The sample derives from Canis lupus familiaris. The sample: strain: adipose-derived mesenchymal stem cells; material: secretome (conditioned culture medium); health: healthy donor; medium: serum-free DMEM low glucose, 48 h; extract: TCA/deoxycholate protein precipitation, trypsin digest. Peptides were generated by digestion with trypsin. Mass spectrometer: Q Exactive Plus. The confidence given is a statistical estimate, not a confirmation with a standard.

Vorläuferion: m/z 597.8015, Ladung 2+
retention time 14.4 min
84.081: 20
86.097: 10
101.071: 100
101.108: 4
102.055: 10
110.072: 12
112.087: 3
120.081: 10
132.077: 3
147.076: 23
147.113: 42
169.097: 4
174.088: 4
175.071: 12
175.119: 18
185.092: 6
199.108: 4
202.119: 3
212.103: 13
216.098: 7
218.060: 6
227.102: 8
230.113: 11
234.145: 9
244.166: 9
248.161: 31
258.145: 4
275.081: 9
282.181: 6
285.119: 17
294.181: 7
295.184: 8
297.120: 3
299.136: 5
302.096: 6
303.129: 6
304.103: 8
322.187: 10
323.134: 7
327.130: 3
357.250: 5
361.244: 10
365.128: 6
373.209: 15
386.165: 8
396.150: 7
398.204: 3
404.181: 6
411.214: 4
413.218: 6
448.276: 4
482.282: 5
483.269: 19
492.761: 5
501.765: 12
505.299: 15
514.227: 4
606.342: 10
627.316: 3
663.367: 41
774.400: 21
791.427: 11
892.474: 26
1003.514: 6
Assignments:
y1 +K	147.113
y2 +T	248.161
y3 +I	361.244
y4 +S	448.276
y5 +G	505.299
y6 +T	606.342
y7 +G	663.367
y8 +Q	791.427
y9 +T	892.474
b2 +SS	175.071
b3 +Q	303.129
b4 +T	404.181
y8-NH3	774.400
y10-NH3	1003.514
y10-H2O++	501.765
b3-H2O	285.119
b4-H2O	386.165
b5-H2O	514.227
a2	147.076
internal-QT-CO	202.119
internal-QT-H2O	212.103
internal-SQ	216.098
internal-QT	230.113
internal-GSI	258.145
imm K-NH3	84.081
imm L/I	86.097
imm Q	101.071
imm K	101.108
Proposed peptide: SSQTQGTGSITK
How sure: near certain
Calculated mass: 1193.5888 Da | Precursor mass error: -0.3 ppm | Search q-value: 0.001 | Organism: Canis lupus | Observed mass: 1193.588 Da | Termini: one end was not made by the enzyme | Order taken from the database: none